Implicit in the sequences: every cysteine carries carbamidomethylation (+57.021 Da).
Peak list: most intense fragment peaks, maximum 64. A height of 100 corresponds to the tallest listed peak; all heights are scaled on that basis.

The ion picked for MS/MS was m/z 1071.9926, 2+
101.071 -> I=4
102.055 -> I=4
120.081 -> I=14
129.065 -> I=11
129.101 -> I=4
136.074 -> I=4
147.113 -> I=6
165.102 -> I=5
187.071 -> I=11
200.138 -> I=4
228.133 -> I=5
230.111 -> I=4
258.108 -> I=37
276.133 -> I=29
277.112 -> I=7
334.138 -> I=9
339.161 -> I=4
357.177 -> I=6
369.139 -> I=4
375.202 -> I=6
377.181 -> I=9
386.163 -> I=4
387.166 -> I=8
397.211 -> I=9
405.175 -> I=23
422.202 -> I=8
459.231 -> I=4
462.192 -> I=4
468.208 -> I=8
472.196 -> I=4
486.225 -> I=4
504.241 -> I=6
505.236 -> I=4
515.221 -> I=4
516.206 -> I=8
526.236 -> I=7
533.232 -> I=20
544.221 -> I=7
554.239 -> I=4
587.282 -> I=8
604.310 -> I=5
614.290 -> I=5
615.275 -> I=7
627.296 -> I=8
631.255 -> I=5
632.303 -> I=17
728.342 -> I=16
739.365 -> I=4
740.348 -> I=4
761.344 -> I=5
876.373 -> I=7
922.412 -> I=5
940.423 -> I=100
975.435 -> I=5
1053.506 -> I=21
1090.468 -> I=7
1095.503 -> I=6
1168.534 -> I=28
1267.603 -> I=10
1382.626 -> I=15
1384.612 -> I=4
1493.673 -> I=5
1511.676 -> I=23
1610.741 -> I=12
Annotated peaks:
- 147.113: y1 +K
- 397.211: y3 +SY
- 627.296: y5 +TE
- 728.342: y6 +T
- 940.423: y8 +PD
- 1053.506: y9 +I
- 1168.534: y10 +D
- 1267.603: y11 +V
- 1382.626: y12 +D
- 1511.676: y13 +E
- 1610.741: y14 +V
- 129.065: b2 +AG
- 258.108: b3 +E
- 405.175: b4 +F
- 533.232: b5 +Q
- 632.303: b6 +V
- 761.344: b7 +E
- 876.373: b8 +D
- 975.435: b9 +V
- 1090.468: b10 +D
- 129.101: y1-18
- 922.412: y8-18
- 1493.673: y13-18
- 387.166: b4-18
- 515.221: b5-18
- 516.206: b5-17
- 614.290: b6-18
- 615.275: b6-17
- 101.071: a2
- 230.111: a3
- 377.181: a4
- 505.236: a5
- 604.310: a6
- 187.071: int GE
- 200.138: int QV-28
- 228.133: int QV
- 276.133: int FQ
- 334.138: int GEF
- 357.177: int QVE
- 375.202: int FQV
- 504.241: int EFQV
- 544.221: int PDTTE
- 631.255: int PDTTES
- 102.055: imm E
- 120.081: imm F
- 136.074: imm Y
Top candidate: AGEFQVEDVDIPDTTESYK
ID confidence: 99%
Modifications: none
Theoretical neutral mass: 2141.9641 Da
Share of listed intensity explained: 86%
Bonds covered: 14 of 18
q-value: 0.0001
Measured neutral mass: 2141.971 Da

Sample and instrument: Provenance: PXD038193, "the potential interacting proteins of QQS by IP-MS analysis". The sample originates from Arabidopsis thaliana. The digesting enzyme was trypsin. Instrument: LTQ; fragmentation: HCD.